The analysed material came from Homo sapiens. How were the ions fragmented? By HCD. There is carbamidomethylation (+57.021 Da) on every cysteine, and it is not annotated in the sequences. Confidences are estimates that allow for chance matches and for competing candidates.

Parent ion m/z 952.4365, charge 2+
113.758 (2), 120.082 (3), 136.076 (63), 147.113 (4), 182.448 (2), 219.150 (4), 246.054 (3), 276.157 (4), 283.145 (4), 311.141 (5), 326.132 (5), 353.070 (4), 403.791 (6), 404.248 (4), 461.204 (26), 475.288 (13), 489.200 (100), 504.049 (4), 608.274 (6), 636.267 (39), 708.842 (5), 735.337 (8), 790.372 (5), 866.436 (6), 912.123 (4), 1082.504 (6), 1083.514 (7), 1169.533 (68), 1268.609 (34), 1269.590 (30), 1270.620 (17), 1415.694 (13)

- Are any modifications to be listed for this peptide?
  Yes (cyclisation to pyroglutamate on the N-terminus).

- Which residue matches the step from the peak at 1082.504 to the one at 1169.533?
  They sit 87.029 apart, and that matches serine (S) (residue mass 87.032).

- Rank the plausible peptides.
  [Gln->pyro-Glu]-QDVYFVSESFEDAKEK
Estimated probability: 0.99

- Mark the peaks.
  F immonium	120.08
Y immonium	136.08
y1	147.11
y2	276.16
YF-CO internal	283.15
YF internal	311.14
b3	326.13
y3	404.25
a4	461.20
y4	475.29
b4	489.20
a5	608.27
b5	636.27
b6	735.34
y7	866.44
y9	1082.50
y9 13C	1083.51
y10	1169.53
y11	1268.61

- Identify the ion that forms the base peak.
  That peak, m/z 489.200, is b4: the first 4 residues (QDVY), charge 1+.

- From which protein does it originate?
  Tryptophan 5-hydroxylase 1 (TPH1, P17752), residues 370 to 385.

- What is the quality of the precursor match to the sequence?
  m/z calculated: 952.4334. Resulting error: +3.2 ppm.